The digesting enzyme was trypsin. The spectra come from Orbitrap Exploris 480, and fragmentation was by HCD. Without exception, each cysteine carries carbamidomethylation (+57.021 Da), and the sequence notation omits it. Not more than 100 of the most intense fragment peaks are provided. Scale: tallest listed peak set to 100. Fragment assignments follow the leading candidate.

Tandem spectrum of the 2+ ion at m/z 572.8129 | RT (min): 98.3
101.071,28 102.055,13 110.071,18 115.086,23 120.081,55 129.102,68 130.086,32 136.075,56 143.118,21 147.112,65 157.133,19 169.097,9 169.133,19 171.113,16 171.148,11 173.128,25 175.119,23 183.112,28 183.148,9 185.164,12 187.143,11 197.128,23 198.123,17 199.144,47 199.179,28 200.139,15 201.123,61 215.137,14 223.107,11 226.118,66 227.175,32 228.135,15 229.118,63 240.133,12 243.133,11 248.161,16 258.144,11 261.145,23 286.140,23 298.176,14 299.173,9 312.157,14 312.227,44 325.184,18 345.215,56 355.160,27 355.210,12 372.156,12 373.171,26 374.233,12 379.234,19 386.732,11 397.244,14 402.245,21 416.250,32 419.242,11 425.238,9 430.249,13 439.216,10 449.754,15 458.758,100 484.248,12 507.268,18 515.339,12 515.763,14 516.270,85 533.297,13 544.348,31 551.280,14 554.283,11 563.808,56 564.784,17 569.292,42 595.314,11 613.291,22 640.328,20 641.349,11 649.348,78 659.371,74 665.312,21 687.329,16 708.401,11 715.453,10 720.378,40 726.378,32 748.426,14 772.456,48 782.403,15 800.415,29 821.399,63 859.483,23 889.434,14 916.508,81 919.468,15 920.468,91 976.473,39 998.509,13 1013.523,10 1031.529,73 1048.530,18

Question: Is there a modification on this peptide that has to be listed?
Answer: No, there is none to report.

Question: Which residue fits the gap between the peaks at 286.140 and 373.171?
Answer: Delta = 87.031; match: serine (S) (residue mass 87.032).

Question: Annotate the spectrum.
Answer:
- 147.112: y1
- 248.161: y2
- 345.215: y3
- 416.250: y4
- 544.348: y5
- 659.371: y6
- 772.456: y7
- 386.732: y7^2
- 859.483: y8
- 430.249: y8^2
- 916.508: y9
- 458.758: y9^2
- 1031.529: y10
- 516.270: y10^2
- 229.118: b2
- 286.140: b3
- 373.171: b4
- 800.415: b8
- 998.509: b10
- 129.102: y1-H2O
- 130.086: y1-NH3
- 449.754: y9-H2O^2
- 1013.523: y10-H2O
- 507.268: y10-H2O^2
- 355.160: b4-H2O
- 782.403: b8-H2O
- 201.123: a2
- 258.144: a3
- 563.808: parent-H2O^2
- 169.097: int(AP)
- 200.139: int(KA)

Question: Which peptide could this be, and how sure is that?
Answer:
1. LDGSIDKAPTK (confidence 99%)